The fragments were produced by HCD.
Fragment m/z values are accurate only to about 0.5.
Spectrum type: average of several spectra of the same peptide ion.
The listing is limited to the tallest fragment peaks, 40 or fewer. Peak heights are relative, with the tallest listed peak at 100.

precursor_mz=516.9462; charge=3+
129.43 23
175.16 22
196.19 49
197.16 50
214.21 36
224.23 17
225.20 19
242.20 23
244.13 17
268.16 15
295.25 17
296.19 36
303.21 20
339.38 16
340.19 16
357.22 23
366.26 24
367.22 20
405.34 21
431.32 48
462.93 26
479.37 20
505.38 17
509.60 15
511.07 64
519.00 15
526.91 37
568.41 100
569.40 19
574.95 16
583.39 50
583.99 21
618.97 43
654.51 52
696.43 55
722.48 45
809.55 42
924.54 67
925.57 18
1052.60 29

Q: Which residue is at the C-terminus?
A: Arginine (R).

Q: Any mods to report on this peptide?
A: Modifications to report: none.

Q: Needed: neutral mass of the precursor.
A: 1547.817 Da; that is (m/z − 1.00728) times 3.

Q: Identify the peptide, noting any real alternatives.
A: QLAALQDLQHQQR (confidence 0.99)

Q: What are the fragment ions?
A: 568.41 is y(4), 924.54 is y(7), 511.07 is precursor-18^3, 696.43 is y(5), 654.51 is y(11)^2, 583.39 is y(9)^2, 431.32 is y(3), 722.48 is b(7)-18, 618.97 is y(10)^2, 809.55 is y(6), 526.91 is y(8)^2, 296.19 is b(3)-17, 214.21 is a(2), 1052.60 is y(8), 462.93 is y(7)^2, 366.26 is b(4)-18, 242.20 is b(2), 175.16 is y(1), 405.34 is y(6)^2, 479.37 is b(5)-18, 303.21 is y(2), 569.40 is y(4) isotope, 225.20 is b(2)-17, 925.57 is y(7) isotope, 224.23 is b(2)-18, 295.25 is b(3)-18

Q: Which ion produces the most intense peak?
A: m/z 568.41 corresponds to y(4), i.e. the last 4 residues (HQQR), charge 1+.

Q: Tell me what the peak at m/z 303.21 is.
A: The peak at m/z 303.21 comes from y(2), that is, the last 2 residues (QR), charge 1+.

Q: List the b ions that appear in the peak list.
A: b2.

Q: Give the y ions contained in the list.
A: y1, y2, y3, y4, y5, y6, y7, y8, y9, y10 and y11.